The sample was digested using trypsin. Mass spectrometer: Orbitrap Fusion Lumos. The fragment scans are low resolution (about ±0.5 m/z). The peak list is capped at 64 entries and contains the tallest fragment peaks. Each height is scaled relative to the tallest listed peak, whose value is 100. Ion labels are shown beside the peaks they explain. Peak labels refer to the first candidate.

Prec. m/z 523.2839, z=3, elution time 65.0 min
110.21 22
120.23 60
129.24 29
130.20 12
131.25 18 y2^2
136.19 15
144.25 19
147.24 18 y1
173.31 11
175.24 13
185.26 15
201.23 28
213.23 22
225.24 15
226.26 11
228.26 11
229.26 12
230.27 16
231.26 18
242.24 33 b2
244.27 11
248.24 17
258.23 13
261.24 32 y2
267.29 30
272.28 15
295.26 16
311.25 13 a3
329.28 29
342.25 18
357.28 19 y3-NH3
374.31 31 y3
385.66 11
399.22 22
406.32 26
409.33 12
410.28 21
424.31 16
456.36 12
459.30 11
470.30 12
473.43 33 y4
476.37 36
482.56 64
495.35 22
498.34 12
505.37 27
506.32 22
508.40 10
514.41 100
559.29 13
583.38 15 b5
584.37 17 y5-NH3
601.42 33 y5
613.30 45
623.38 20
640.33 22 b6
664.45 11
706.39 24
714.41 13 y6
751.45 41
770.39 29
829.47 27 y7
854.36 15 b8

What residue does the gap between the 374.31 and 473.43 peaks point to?
The spacing comes out at 99.12. That corresponds to valine (V), residue mass 99.07.

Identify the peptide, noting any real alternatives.
LQPDEGVDIQVLNK, 0.99

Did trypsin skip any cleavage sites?
Count: 0.